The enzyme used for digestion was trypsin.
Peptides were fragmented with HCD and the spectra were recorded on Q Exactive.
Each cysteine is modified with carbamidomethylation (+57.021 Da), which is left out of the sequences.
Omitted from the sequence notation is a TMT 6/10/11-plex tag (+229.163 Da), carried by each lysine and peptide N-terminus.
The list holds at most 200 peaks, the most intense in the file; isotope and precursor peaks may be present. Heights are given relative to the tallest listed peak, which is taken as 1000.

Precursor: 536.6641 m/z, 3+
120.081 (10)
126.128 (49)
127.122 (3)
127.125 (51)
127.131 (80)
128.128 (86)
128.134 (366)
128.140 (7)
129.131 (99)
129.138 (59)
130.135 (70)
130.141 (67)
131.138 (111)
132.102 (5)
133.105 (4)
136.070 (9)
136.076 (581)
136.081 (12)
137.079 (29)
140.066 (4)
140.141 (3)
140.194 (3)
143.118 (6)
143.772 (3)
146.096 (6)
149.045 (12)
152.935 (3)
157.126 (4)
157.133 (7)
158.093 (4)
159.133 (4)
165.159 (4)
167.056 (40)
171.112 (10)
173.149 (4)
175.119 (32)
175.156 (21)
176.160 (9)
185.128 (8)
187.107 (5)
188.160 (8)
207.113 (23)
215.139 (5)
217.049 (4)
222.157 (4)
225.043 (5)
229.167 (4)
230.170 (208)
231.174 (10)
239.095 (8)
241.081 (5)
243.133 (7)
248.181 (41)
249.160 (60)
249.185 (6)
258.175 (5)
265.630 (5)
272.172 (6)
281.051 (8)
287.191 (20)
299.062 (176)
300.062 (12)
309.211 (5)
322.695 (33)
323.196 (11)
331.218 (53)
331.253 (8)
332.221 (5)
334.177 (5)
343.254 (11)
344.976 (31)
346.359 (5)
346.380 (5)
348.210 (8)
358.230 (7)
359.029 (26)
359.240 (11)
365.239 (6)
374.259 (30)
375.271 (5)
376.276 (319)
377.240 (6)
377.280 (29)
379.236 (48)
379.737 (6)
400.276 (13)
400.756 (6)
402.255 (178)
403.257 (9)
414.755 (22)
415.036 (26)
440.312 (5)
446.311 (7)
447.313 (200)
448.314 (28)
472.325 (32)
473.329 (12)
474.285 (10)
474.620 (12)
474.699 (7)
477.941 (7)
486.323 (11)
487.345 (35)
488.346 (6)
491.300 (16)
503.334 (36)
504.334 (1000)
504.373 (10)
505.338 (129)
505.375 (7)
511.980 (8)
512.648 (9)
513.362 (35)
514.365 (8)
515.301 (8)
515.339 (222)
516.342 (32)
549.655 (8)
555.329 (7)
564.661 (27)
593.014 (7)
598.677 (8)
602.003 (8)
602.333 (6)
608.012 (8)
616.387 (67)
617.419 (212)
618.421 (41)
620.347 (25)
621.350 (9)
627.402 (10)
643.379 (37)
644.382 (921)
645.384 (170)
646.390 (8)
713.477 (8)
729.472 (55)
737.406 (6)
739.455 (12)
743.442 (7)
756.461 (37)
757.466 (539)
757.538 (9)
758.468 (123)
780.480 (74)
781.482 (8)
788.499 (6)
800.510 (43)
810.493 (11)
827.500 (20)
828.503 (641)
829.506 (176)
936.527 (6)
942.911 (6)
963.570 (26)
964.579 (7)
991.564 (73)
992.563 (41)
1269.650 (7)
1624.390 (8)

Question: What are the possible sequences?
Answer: TAIELAYLGAK
Probability: 0.99

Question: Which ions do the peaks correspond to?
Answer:
126.128,reporter
127.122,reporter
127.125,reporter
127.131,reporter
128.128,reporter
128.134,reporter
128.140,reporter
129.131,reporter
129.138,reporter
130.135,reporter
130.141,reporter
131.138,reporter
136.076,immonium Y
137.079,immonium Y isotope
143.118,LG-CO internal
157.133,AI-CO internal
171.112,LG internal
185.128,AI internal
215.139,IE-CO internal
230.170,whole tag
231.174,whole tag isotope
243.133,IE internal
309.211,y4²⁺
331.218,b1
332.221,b1 isotope
334.177,YLG internal
374.259,a2
376.276,y1
377.280,y1 isotope
402.255,b2
403.257,b2 isotope
447.313,y2
448.314,y2 isotope
486.323,y3-H2O
487.345,a3
488.346,a3 isotope
504.334,y3
505.338,y3 isotope
515.339,b3
516.342,b3 isotope
616.387,a4
617.419,y4
618.421,y4 isotope
644.382,b4
645.384,b4 isotope
646.390,b4 2nd isotope
729.472,a5
739.455,b5-H2O
757.466,b5
758.468,b5 isotope
780.480,y5
781.482,y5 isotope
800.510,a6
810.493,b6-H2O
828.503,b6
829.506,b6 isotope
963.570,a7
964.579,a7 isotope
991.564,b7
992.563,b7 isotope

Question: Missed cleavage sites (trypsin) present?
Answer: None were missed.

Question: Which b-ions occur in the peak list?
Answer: b1, b2, b3, b4, b5, b6 and b7.